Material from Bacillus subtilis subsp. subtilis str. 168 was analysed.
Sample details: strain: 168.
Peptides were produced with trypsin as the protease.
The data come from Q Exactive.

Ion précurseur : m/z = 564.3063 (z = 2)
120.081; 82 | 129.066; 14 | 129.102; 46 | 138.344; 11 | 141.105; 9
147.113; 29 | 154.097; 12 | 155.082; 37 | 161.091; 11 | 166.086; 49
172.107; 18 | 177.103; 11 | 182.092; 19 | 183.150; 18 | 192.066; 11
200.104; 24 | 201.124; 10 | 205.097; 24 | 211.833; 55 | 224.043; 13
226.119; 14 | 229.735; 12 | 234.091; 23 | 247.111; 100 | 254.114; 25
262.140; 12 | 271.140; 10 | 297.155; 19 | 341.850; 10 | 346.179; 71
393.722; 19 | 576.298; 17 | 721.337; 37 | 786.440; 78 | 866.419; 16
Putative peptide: QAAAPLSNIDK, 99%
Formula: C48H82N14O17
Theoretical neutral mass: 1126.5982 Da
Bond coverage: 6 of 10
Protein's organism: Bacillus subtilis
Order not fixed by the main ion series: Q1-A2, P5-L6, S7-I9
Ion assignments: y1-H2O = 129.102, y1 = 147.113, a2 = 172.107, b2-H2O = 182.092, b2 = 200.104, b3-NH3 = 254.114, y2 = 262.140, b3 = 271.140, y7(2+) = 393.722, y5 = 576.298, y7 = 786.440